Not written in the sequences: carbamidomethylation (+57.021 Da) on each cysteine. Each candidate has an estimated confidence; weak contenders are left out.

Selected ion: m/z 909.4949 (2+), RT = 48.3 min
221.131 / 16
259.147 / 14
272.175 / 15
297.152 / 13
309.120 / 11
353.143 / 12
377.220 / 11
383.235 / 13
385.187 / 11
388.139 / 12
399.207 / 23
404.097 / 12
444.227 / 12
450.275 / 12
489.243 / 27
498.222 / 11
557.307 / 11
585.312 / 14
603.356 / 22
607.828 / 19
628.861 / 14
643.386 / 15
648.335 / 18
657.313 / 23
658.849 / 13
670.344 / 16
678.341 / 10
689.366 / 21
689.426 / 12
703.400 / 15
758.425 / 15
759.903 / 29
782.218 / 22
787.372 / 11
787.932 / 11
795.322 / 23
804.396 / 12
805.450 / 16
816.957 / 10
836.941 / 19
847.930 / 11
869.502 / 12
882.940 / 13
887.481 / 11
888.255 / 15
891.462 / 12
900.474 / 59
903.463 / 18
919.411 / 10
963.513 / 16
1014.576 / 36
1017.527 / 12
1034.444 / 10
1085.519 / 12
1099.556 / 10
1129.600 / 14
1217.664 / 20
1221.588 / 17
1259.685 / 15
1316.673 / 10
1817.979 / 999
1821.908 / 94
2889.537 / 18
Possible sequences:
1) NIFNLSINAQSLEVQK (confidence 60%)
Measured neutral mass: 1816.975 Da
Fragment annotation: y(6) (703.40), y(10) (1129.60), b(4) (489.24), b(6) (689.37), b(5)-NH3 (585.31), p-H2O++ (900.47), p (1817.98)

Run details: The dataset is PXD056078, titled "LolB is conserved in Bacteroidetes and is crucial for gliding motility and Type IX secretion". Sample source (organism): Flavobacterium johnsoniae. Peptides were produced with trypsin as the protease. Measured on timsTOF Pro.